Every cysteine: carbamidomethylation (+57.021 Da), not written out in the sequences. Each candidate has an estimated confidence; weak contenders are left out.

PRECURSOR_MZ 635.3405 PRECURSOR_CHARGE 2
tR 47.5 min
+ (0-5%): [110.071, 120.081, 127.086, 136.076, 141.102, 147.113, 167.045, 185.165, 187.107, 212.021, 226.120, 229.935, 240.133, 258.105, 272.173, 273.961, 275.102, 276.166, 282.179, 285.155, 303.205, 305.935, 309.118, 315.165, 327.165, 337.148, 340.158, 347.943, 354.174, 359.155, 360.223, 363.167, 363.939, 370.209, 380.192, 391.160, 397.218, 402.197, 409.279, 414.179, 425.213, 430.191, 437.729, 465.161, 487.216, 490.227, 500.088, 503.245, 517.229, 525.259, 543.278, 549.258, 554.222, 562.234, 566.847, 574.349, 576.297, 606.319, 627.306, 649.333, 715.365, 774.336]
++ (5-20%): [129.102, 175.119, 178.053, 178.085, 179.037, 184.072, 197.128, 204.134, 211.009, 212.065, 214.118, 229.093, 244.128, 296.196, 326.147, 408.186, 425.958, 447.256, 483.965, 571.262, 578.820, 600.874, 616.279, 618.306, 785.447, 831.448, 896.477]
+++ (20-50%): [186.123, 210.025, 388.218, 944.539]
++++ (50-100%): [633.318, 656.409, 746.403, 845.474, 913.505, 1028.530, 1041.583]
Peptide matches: {"NNPVVLGESGVGK": "99%"}
PTMs: none
Theoretical neutral mass: 1268.6725 Da
Backbone bonds with an ion: 11 of 12
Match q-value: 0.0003
Protein: Clp R domain-containing protein (CHLRE_11g467575v5, A0A2K3D7B7)
Protein positions: 214-226
Measured neutral mass: 1268.666 Da
Residues whose order the peaks leave open: none
Peak identities: {"129.102": "y1-H2O", "147.113": "y1", "186.123": "y2-H2O", "187.107": "y2-NH3", "204.134": "y2", "212.065": "b2-NH3", "214.118": "int. GVG", "226.120": "int. SGV-H2O", "229.093": "b2", "244.128": "int. SGV", "296.196": "int. PVV", "303.205": "y3", "309.118": "b3-NH3", "326.147": "b3", "360.223": "y4", "397.218": "a4", "408.186": "b4-NH3", "409.279": "int. PVVL", "425.213": "b4", "447.256": "y5", "576.297": "y6", "633.318": "y7", "746.403": "y8", "845.474": "y9", "944.539": "y10", "1041.583": "y11"}

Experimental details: Sample source (organism): Chlamydomonas reinhardtii. Recorded for this sample: material: isolated lipid droplets; treatment: nitrogen starvation; genotype: abhd1-1 knockout. Proteins were subjected to digestion with trypsin. The spectra were recorded on Q Exactive HF.